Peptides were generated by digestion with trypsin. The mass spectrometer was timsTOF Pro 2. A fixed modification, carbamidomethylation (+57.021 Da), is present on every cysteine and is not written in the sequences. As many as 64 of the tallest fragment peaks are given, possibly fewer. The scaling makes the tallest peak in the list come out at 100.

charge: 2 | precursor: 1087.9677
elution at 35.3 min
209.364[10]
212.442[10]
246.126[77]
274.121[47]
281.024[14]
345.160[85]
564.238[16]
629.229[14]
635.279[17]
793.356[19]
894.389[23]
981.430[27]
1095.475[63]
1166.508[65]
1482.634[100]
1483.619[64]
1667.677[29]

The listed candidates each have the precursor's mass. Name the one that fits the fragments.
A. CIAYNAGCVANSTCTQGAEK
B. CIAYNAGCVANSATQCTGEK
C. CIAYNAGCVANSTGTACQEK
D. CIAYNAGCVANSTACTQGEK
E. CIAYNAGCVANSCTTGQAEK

C.

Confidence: 0.99
Matched peaks: 246.13: a2, 274.12: b2, 345.16: b3, 564.24: y4, 635.28: y5, 793.36: y7, 894.39: y8, 981.43: y9, 1095.48: y10, 1166.51: y11, 1482.63: y14